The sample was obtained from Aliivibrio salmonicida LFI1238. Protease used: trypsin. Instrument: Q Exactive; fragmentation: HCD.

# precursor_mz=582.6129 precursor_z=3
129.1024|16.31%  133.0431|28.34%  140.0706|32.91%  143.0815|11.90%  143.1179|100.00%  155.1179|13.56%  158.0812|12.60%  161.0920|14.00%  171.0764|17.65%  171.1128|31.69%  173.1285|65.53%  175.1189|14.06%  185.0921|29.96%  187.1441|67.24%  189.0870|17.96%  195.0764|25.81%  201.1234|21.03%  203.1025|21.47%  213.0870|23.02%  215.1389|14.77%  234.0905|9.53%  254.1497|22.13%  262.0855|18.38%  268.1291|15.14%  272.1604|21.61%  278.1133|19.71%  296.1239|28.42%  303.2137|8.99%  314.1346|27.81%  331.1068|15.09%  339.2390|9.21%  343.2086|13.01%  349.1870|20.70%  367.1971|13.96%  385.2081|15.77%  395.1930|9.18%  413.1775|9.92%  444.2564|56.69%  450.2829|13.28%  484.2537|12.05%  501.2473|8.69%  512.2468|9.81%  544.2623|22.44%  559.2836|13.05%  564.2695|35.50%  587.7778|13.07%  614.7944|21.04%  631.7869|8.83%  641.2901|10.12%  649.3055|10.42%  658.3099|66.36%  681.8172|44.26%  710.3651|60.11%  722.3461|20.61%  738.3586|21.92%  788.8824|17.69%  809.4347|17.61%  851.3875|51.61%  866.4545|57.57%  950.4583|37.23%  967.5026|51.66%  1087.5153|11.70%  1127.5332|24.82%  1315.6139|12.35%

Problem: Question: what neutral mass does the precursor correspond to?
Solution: Evaluating 3 × (m/z − 1.00728) gives 1744.817 Da.

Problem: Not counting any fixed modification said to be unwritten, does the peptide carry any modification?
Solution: Yes: carbamidomethylation on C7.

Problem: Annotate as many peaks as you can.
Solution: 303.21 is y2 +RK; 450.28 is y3 +F; 710.37 is y5 +EM; 809.43 is y6 +V; 866.45 is y7 +G; 967.50 is y8 +T; 484.25 is y8^2; 1127.53 is y9 +C[+57.0215]; 564.27 is y9^2; 614.79 is y10^2 +T; 1315.61 is y11 +S; 658.31 is y11^2; 129.10 is y1-H2O; 649.31 is y11-H2O^2; 213.09 is b2-H2O; 314.13 is b3-H2O; 203.10 is a2; 133.04 is imm(C(cam))

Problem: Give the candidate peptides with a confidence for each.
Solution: ETTVSTC[+57.0215]TGVEMFRK
Est. probability: 0.99
Likely co-fragmented peptide: GITISTSHVEYDTPAR (3+), giving 171.11 is b2; 175.12 is y1; 272.16 is b3; 343.21 is y3; 444.26 is y4; 559.28 is y5; 722.35 is y6; 851.39 is y7; 950.46 is y8; 1087.52 is y9